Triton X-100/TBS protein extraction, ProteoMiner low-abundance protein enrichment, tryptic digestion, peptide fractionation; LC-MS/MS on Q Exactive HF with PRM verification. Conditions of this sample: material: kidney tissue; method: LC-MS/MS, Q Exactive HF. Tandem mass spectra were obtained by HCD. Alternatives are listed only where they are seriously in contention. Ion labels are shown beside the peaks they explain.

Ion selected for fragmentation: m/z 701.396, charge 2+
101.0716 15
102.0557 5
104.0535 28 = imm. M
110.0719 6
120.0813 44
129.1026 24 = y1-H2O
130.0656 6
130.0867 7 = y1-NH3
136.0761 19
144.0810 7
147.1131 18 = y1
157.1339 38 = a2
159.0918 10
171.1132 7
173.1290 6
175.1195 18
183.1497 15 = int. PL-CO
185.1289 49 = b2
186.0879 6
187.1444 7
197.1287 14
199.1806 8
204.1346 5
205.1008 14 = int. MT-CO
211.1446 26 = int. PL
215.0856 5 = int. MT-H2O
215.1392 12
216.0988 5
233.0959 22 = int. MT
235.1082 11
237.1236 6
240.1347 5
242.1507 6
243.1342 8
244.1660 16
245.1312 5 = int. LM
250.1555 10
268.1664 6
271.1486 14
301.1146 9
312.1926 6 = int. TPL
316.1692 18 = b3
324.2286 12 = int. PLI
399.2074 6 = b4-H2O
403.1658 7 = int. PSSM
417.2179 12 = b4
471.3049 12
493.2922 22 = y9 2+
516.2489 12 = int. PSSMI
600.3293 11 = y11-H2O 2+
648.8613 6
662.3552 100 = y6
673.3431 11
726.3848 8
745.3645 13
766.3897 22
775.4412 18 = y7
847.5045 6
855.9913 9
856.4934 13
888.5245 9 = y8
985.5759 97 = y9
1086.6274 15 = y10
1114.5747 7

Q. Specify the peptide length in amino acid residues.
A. Residues: 13.

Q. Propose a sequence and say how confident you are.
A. ALMTPLIPSSMIK
Probability: 0.99